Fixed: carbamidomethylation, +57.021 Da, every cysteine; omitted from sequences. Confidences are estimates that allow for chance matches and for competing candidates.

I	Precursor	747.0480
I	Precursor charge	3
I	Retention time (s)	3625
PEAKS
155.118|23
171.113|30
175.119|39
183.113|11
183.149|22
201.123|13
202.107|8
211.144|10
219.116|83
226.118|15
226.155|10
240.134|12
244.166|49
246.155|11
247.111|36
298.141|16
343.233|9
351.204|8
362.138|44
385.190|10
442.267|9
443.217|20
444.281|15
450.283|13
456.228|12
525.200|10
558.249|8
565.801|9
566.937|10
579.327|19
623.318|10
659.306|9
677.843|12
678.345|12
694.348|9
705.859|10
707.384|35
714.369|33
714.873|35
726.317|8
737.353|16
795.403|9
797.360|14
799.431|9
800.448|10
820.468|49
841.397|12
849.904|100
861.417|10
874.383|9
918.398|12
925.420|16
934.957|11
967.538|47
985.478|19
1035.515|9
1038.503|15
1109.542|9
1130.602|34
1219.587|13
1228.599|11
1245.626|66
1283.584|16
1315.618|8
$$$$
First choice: AVVTGLPQSASWQDLKDHMR (confidence 99%)
PTMs: none; Theoretical neutral mass: 2238.1215 Da; Intensity explained: 22%; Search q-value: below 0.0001; Protein: RRM domain-containing protein (Esi_0053_0089, D8LPT5); Residues: 196-215; Organism: Ectocarpus siliculosus; Neutral mass: 2238.122 Da
Identified fragments:
171.11 → b2
175.12 → y1
443.22 → y3
558.25 → y4
737.35 → y12²⁺
799.43 → y6
841.40 → y14-NH3²⁺
849.90 → y14²⁺
934.96 → y16²⁺
985.48 → y17²⁺
1228.60 → y9
1315.62 → y10
Probable second peptide in the scan: M[+15.9949]VDYFLQEFKR [z=2] - b2 247.11, b3 362.14, y3 450.28, b4 525.20, y4 579.33, y5 707.38, y6 820.47, y7 967.54, y8 1130.60, y9 1245.63

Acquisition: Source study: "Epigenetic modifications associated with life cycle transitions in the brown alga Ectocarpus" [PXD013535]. The biological material was derived from Ectocarpus siliculosus. Recorded for this sample: strain: Ec32; material: histones from isolated nuclei; extract: acid-extracted histones, SDS-PAGE gel band, protease digest. Proteolysis: trypsin. Tandem mass spectra were obtained on Q Exactive HF-X by means of HCD fragmentation.